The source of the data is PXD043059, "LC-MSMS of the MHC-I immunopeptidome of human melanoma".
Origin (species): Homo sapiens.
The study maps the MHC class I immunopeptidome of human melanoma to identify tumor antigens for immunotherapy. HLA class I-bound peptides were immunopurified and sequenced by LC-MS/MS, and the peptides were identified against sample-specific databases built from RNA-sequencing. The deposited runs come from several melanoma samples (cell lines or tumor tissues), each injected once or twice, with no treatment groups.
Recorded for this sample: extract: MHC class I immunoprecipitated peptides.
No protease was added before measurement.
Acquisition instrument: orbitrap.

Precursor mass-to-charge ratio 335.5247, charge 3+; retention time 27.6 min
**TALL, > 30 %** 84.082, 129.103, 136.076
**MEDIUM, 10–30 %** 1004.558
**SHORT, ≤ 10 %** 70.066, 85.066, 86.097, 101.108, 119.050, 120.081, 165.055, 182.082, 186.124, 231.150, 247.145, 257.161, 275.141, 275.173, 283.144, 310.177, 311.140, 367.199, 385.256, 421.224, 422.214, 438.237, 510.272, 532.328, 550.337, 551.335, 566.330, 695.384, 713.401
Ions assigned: Imm-K-17 84.082; a1 101.108; Imm-F 120.081; Imm-Y 136.076; y1 182.082; internal KAG 257.161; b2-17 275.141; y2 310.177; y3 367.199; internal KAGK 385.256; b3-18 421.224; b3-17 422.214; y4 438.237; internal YFKA 510.272; y5 566.330; b6 695.384; y6 713.401; parent 1004.558
Peptide: KYFKAGKY (almost certain, 99%)
Modified residues: none
Molecular formula: C50H73N11O11
Bonds covered: 6 of 7
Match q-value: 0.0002
Protein: Mitochondrial import receptor subunit TOM70 (TOMM70, O94826)
Residues: 123-130
Order not fixed by the main ion series: K1-Y2